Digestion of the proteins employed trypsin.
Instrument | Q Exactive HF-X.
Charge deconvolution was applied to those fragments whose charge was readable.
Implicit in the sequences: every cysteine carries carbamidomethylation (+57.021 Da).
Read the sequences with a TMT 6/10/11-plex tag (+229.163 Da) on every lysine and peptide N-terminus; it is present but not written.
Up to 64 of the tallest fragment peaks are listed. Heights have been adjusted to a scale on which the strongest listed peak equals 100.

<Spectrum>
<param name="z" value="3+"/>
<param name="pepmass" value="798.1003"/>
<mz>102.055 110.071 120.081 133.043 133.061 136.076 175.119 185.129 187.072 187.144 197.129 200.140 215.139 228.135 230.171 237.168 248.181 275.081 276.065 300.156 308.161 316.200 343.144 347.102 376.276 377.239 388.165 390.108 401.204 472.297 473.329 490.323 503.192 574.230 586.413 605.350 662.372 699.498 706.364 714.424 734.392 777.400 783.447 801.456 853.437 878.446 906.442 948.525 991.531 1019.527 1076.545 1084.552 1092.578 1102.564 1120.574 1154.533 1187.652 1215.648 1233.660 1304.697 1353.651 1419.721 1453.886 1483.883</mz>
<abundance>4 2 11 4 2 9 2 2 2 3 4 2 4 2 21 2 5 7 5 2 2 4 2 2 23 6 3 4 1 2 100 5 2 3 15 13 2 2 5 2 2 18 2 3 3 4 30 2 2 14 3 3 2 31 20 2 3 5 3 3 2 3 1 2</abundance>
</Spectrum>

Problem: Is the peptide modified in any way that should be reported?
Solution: No, none.

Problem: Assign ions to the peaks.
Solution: immonium E (102.055), immonium F (120.081), immonium C(cam) (133.043), internal LA (185.129), internal AD (187.072), internal LT-CO (187.144), internal LT-H2O (197.129), internal NL-CO (200.140), internal LT (215.139), internal NL (228.135), whole tag (230.171), y2++ (237.168), internal CN (275.081), internal DC (276.065), internal LAD (300.156), internal ADC (347.102), y1+ (376.276), b1+ (377.239), internal CNL (388.165), internal DCN (390.108), internal TLAD (401.204), y2+ (473.329), b2+ (490.323), internal DCNL (503.192), y3+ (586.413), b3+ (605.350), b4+ (662.372), y4+ (699.498), b5+ (777.400), a6+ (878.446), b6+ (906.442), a7+ (991.531), b7+ (1019.527), a8+ (1092.578), b8-H2O+ (1102.564), b8+ (1120.574), b9-H2O+ (1215.648), b9+ (1233.660), b10+ (1304.697), b11+ (1419.721)

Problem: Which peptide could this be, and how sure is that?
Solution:
#1 FLDGDELTLADCNLLPK | very strong, 99%

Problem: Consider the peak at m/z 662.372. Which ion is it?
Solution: What appears at m/z 662.372 is b4+, namely the first 4 residues (FLDG), charge 1+.

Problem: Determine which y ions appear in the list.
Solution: y1, y2, y3 and y4.

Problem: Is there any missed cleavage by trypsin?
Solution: Zero.